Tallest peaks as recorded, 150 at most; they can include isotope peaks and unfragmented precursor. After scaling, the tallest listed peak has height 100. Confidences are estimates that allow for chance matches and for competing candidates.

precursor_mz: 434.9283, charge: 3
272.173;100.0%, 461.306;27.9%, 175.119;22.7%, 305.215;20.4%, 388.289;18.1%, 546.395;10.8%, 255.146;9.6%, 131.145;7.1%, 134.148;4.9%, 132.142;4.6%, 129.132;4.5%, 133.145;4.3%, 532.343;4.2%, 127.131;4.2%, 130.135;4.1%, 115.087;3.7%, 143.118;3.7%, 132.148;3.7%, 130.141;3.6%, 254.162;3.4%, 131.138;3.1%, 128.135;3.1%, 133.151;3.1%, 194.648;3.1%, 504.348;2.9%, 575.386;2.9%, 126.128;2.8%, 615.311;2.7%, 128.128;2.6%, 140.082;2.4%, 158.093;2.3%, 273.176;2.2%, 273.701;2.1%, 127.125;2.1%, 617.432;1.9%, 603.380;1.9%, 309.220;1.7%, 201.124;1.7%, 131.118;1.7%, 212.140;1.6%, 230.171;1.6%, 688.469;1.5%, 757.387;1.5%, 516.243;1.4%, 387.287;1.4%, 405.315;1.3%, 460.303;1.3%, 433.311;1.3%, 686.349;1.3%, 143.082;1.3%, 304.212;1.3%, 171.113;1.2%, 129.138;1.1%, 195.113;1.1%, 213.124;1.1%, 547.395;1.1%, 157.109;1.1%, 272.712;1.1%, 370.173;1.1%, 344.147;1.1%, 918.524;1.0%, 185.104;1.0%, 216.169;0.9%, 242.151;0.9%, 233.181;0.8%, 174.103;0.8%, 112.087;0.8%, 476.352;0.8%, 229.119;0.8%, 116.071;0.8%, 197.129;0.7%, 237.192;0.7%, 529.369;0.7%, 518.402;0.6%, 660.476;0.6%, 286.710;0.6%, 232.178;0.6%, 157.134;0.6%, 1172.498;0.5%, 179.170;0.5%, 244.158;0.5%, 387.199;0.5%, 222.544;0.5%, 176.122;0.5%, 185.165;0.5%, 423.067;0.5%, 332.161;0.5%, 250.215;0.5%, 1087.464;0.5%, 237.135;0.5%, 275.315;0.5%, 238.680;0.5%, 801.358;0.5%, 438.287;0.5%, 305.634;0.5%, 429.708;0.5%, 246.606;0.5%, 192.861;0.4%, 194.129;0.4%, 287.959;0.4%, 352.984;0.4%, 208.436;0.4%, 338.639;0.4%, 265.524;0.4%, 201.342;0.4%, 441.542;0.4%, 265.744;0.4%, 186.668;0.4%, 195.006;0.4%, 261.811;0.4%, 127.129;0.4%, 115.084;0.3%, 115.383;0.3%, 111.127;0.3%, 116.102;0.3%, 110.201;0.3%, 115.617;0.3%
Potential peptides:
1. IK(tmtpro)AAVEDPR (near certain)
Formula: C51[13C]7H100N14[15N]2O17
Calculated mass: 1301.7628 Da
Matched intensity: 74%
Organism: Mus musculus
Neutral mass: 1301.763 Da
Assignments:
y2 272.17
y1 175.12
cleaved tag 305.22
b2 546.40
y2-NH3 255.15
reporter ion 131.15
reporter ion 134.15
reporter ion 132.14
reporter ion 129.13
reporter ion 133.15
reporter ion 127.13
reporter ion 130.14
internal AA-CO 115.09
internal AV-CO 143.12
reporter ion 132.15
reporter ion 130.14
y2-H2O 254.16
reporter ion 131.14
reporter ion 128.14
reporter ion 133.15
internal K(tmtpro)A 504.35
internal K(tmtpro)AA 575.39
reporter ion 126.13
y5 615.31
reporter ion 128.13
y1-NH3 158.09
y2 13C 273.18
b2++ 273.70
reporter ion 127.13
b3 617.43
b3++ 309.22
internal VE-CO 201.12
b4 688.47
y7 757.39
y4 516.24
y6 686.35
internal AA 143.08
internal AV 171.11
reporter ion 129.14
b2 13C 547.40
y1-H2O 157.11
y3-NH3 370.17
internal VED 344.15
internal AAV 242.15
imm. R-NH3 112.09
internal K(tmtpro)A-CO 476.35
internal VE 229.12
b2-NH3 529.37
a2 518.40
a4 660.48
y3 387.20
y1 13C 176.12
reporter ion 127.13

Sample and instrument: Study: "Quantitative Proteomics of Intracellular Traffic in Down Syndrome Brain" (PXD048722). Sample source (organism): Mus musculus. Cortex synaptic (Triton-insoluble) fraction; urea/thiourea extraction, barocycler trypsin digestion, TMTpro 16plex labelling, high-pH reversed-phase fractionation with concatenation; nanoLC C18 on Orbitrap Eclipse with FAIMS (CV -45/-60/-75), HCD MS2. Sample details: strain: Ts65Dn x B6C3F1 offspring; material: cerebral cortex synaptic fraction; extract: Triton-insoluble synaptic fraction. Digestion was done with trypsin.